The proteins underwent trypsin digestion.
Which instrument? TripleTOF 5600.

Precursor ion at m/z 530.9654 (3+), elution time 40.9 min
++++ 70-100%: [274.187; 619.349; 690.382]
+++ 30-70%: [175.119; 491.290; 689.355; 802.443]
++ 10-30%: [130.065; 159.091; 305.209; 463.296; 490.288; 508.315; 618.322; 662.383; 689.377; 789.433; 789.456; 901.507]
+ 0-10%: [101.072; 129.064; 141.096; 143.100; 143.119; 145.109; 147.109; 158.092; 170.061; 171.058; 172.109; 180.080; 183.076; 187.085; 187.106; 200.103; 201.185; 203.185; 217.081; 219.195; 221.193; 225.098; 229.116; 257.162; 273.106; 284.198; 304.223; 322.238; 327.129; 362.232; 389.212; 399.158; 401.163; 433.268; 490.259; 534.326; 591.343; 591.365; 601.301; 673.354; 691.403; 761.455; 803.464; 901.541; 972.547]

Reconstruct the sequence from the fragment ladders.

The neutral mass calculated from the precursor m/z 530.9654 and charge 3+ is 1589.874 Da.

Series: y; read from: C-terminus; start: water plus a proton (19.018):
y1 175.119: +156.101 = R
y2 274.187: +99.068 = V
y3 389.212: +115.025 = D
y4 490.259: +101.047 = T
y5 618.322: +128.063 = Q
y6 689.355: +71.033 = A
y7 802.443: +113.088 = L/I
y8 901.507: +99.064 = V
y9 972.547: +71.040 = A
Mass difference, last y ion to MH+: 618.33 = perhaps Q + W, after taking off the terminal +304.21 (order unknown)

b series from the N-terminal end, starting value H+ (1.007):
b1 491.290: +490.283 = W with the terminal +304.21
b2 619.349: +128.059 = Q
b3 690.382: +71.033 = A
b4 789.456: +99.074 = V

The matched sequence, [iTRAQ8plex]-WQAVLAQTDVR, has a theoretical mass of 1589.883 Da. Telling L from I takes more than these masses.

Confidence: very high, 99%
Annotation: immonium Q (101.072); y1-NH3 (158.092); immonium W (159.091); QA-CO internal (172.109); y1 (175.119); QA internal (200.103); TD internal (217.081); y2-NH3 (257.162); y2 (274.187); AVL internal (284.198); y3 (389.212); a1 (463.296); y4 (490.259); b1 (491.290); y5-NH3 (601.301); y5 (618.322); b2 (619.349); a3 (662.383); b3-NH3 (673.354); y6 (689.355); b3 (690.382); a4 (761.455); b4 (789.456); y7 (802.443); y8 (901.507); y9 (972.547)